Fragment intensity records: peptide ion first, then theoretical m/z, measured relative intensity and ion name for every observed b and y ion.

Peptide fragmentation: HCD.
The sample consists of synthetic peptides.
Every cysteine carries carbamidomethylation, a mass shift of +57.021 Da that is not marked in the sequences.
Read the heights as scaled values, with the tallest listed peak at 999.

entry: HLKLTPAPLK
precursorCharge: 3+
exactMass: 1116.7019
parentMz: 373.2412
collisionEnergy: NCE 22
x: [147.113, 179.128, 246.668, 251.150, 260.197, 263.173, 297.192, 313.697, 345.719, 357.250, 379.245, 381.237, 428.287, 429.763, 434.287, 486.305, 490.829, 492.329, 525.340, 593.377, 626.387, 739.471, 761.467]
height: [280, 20, 50, 130, 30, 729, 410, 70, 60, 470, 100, 170, 130, 310, 10, 200, 50, 50, 999, 160, 60, 20, 50]
assignment: ["y(1)+", "y(3)++", "b(4)++", "b(2)+", "y(2)+", "y(5)++", "b(5)++", "y(6)++", "b(6)++", "y(3)+", "b(3)+", "b(7)++", "y(4)+", "b(8)++", "y(8)++", "b(9)++", "y(9)++", "b(4)+", "y(5)+", "b(5)+", "y(6)+", "y(7)+", "b(7)+"]

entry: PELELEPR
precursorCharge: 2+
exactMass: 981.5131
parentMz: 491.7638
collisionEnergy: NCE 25
x: [175.119, 227.103, 272.172, 340.187, 378.716, 401.214, 469.229, 514.298, 582.313, 643.341, 711.356, 756.425, 885.468]
height: [10, 739, 539, 220, 10, 110, 170, 260, 60, 360, 150, 999, 340]
assignment: ["y(1)+", "b(2)+", "y(2)+", "b(3)+", "y(6)++", "y(3)+", "b(4)+", "y(4)+", "b(5)+", "y(5)+", "b(6)+", "y(6)+", "y(7)+"]

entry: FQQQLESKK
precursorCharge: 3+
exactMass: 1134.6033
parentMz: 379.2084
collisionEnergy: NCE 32
x: [147.113, 181.624, 246.145, 275.208, 276.134, 302.687, 362.240, 366.716, 404.193, 491.282, 494.775, 532.251, 604.366, 645.336, 732.425, 860.484]
height: [629, 90, 20, 310, 859, 50, 999, 10, 470, 859, 20, 220, 470, 20, 100, 20]
assignment: ["y(1)+", "y(3)++", "y(4)++", "y(2)+", "b(2)+", "y(5)++", "y(3)+", "y(6)++", "b(3)+", "y(4)+", "y(8)++", "b(4)+", "y(5)+", "b(5)+", "y(6)+", "y(7)+"]

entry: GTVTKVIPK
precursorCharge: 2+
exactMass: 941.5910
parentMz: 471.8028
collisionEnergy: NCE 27
x: [147.113, 159.076, 244.166, 258.145, 343.234, 357.250, 359.193, 392.768, 398.750, 443.292, 456.318, 487.287, 584.413, 586.356, 685.461, 699.440, 784.529, 796.493]
height: [110, 150, 999, 30, 80, 90, 110, 420, 20, 130, 90, 70, 160, 280, 639, 699, 300, 50]
assignment: ["y(1)+", "b(2)+", "y(2)+", "b(3)+", "y(6)++", "y(3)+", "b(4)+", "y(7)++", "b(8)++", "y(8)++", "y(4)+", "b(5)+", "y(5)+", "b(6)+", "y(6)+", "b(7)+", "y(7)+", "b(8)+"]

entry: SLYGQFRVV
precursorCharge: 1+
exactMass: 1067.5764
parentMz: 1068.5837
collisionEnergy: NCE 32
x: [201.123, 217.155, 364.187, 373.256, 421.208, 520.324, 549.267, 648.383, 696.335, 705.404, 852.436, 868.468, 951.505, 981.552]
height: [110, 40, 180, 120, 120, 130, 230, 40, 190, 120, 999, 110, 270, 30]
assignment: ["b(2)+", "y(2)+", "b(3)+", "y(3)+", "b(4)+", "y(4)+", "b(5)+", "y(5)+", "b(6)+", "y(6)+", "b(7)+", "y(7)+", "b(8)+", "y(8)+"]

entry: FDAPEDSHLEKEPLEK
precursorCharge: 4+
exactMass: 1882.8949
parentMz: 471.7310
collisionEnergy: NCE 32
x: [147.113, 243.650, 263.103, 276.155, 334.140, 372.219, 389.239, 403.887, 436.740, 486.292, 493.282, 517.595, 541.274, 561.811, 605.327, 615.335, 662.841, 727.362, 743.430, 775.888, 872.472, 985.556]
height: [140, 90, 500, 120, 50, 20, 40, 20, 10, 300, 60, 999, 30, 50, 90, 50, 130, 230, 60, 230, 70, 40]
assignment: ["y(1)+", "y(4)++", "b(2)+", "y(2)+", "b(3)+", "y(6)++", "y(3)+", "y(10)+++", "y(7)++", "y(4)+", "y(8)++", "y(13)+++", "y(14)+++", "y(9)++", "y(10)++", "y(5)+", "y(11)++", "y(12)++", "y(6)+", "y(13)++", "y(7)+", "y(8)+"]

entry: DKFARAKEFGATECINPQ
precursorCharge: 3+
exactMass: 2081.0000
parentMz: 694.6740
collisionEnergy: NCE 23
x: [147.076, 244.129, 358.172, 661.846, 726.367, 806.383, 862.925, 919.946, 968.473]
height: [80, 709, 40, 10, 30, 80, 160, 999, 20]
assignment: ["y(1)+", "y(2)+", "y(3)+", "b(12)++", "b(13)++", "b(14)++", "b(15)++", "y(16)++", "b(17)++"]

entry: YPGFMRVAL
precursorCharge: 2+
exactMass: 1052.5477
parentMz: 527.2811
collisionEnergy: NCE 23
x: [132.102, 203.139, 261.123, 318.145, 426.215, 445.749, 458.309, 461.734, 465.213, 589.349, 736.417, 793.439, 851.423, 890.492, 922.460]
height: [30, 20, 110, 20, 20, 999, 20, 120, 30, 90, 50, 380, 20, 130, 20]
assignment: ["y(1)+", "y(2)+", "b(2)+", "b(3)+", "b(7)++", "y(8)++", "y(4)+", "b(8)++", "b(4)+", "y(5)+", "y(6)+", "y(7)+", "b(7)+", "y(8)+", "b(8)+"]

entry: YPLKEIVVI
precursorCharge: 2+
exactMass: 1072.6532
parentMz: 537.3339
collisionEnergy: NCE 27
x: [132.102, 231.170, 261.123, 372.718, 374.207, 422.252, 455.802, 471.787, 502.302, 631.345, 700.460, 744.429, 813.544, 843.497, 910.597, 942.566]
height: [320, 400, 50, 20, 20, 220, 160, 130, 30, 40, 30, 190, 60, 999, 50, 420]
assignment: ["y(1)+", "y(2)+", "b(2)+", "b(6)++", "b(3)+", "b(7)++", "y(8)++", "b(8)++", "b(4)+", "b(5)+", "y(6)+", "b(6)+", "y(7)+", "b(7)+", "y(8)+", "b(8)+"]

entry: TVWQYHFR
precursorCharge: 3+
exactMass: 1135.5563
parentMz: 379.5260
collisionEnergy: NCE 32
x: [175.119, 201.123, 230.127, 311.658, 322.187, 375.688, 459.246, 468.727, 622.310, 750.368, 936.448]
height: [410, 150, 100, 40, 380, 10, 470, 90, 999, 539, 30]
assignment: ["y(1)+", "b(2)+", "y(3)++", "y(4)++", "y(2)+", "y(5)++", "y(3)+", "y(6)++", "y(4)+", "y(5)+", "y(6)+"]